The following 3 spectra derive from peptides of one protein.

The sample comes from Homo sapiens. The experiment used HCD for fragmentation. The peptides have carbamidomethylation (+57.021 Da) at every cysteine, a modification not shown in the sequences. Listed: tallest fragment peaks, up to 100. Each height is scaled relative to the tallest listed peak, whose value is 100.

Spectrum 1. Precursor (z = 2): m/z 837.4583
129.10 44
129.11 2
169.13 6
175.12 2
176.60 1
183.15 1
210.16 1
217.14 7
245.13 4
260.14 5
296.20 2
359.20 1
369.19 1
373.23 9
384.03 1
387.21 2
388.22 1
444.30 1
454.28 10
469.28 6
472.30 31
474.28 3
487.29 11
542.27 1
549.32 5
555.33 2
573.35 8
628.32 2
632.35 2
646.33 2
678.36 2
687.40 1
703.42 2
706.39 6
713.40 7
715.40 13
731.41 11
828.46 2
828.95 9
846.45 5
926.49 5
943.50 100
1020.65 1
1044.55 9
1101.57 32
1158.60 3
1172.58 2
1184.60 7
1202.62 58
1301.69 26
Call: IMKVTGTPPAEFVQR [0.99]
Ion assignments: y1 at 175.12, a2 at 217.14, b2 at 245.13, int(MK) at 260.14, b3 at 373.23, a4 at 444.30, b4-18 at 454.28, b4 at 472.30, int(PPAEF) at 542.27, y4 at 549.32, b5-18 at 555.33, b5 at 573.35, b12-17(2+) at 628.32, y5 at 678.36, a7 at 703.42, y13-18(2+) at 706.39, b7-18 at 713.40, y13(2+) at 715.40, b7 at 731.41, b8 at 828.46, parent-17(2+) at 828.95, y7 at 846.45, y8-17 at 926.49, y8 at 943.50, y9 at 1044.55, y10 at 1101.57, y11-18 at 1184.60, y11 at 1202.62, y12 at 1301.69

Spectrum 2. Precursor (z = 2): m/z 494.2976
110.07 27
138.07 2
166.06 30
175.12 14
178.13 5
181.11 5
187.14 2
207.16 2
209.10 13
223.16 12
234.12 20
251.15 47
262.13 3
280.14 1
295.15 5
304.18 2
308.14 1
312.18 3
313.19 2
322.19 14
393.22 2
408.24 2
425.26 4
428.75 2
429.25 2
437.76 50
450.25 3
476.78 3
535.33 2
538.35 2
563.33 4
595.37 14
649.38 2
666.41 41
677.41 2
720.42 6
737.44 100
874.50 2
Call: IHAAGIIHR [0.99]
Ion assignments: H immonium at 110.07, y1 at 175.12, int(HA-28) at 181.11, int(HA) at 209.10, a2 at 223.16, b2 at 251.15, int(HAA) at 280.14, y2-17 at 295.15, b3-18 at 304.18, y2 at 312.18, int(AAGI) at 313.19, b3 at 322.19, b4 at 393.22, y3-17 at 408.24, y3 at 425.26, y8-17(2+) at 429.25, y8(2+) at 437.76, b5 at 450.25, a6 at 535.33, y4 at 538.35, b6 at 563.33, y5 at 595.37, y6-17 at 649.38, y6 at 666.41, y7-17 at 720.42, y7 at 737.44, y8 at 874.50

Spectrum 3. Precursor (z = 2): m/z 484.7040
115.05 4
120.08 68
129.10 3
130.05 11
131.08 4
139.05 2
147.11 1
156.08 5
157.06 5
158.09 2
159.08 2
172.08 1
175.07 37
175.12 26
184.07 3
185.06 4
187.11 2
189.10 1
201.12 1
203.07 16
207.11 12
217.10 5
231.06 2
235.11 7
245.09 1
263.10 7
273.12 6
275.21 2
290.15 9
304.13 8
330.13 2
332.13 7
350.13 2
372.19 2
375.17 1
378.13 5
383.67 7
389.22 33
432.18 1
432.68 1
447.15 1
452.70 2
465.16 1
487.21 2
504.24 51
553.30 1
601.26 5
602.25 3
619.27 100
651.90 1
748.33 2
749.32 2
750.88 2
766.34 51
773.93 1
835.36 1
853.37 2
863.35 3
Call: DSFDDVDR [0.99]
Ion assignments: F immonium at 120.08, y1-17 at 158.09, a2 at 175.07, y1 at 175.12, b2-18 at 185.06, b2 at 203.07, int(SF-28) at 207.11, int(SF-18) at 217.10, int(DD) at 231.06, int(SF) at 235.11, int(FD) at 263.10, y2-17 at 273.12, y2 at 290.15, int(DDV) at 330.13, b3-18 at 332.13, b3 at 350.13, y3-17 at 372.19, int(FDD) at 378.13, y6(2+) at 383.67, y3 at 389.22, b4-18 at 447.15, b4 at 465.16, y4-17 at 487.21, y4 at 504.24, y5-18 at 601.26, y5-17 at 602.25, y5 at 619.27, y6-18 at 748.33, y6-17 at 749.32, y6 at 766.34, y7-18 at 835.36, y7 at 853.37

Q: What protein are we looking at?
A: Mitogen-activated protein kinase 12 (MAPK12, P53778).

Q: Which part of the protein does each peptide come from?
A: IHAAGIIHR (144-152), IMKVTGTPPAEFVQR (238-252), DSFDDVDR (328-335).

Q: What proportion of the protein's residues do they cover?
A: 9% (32 of 367 residues).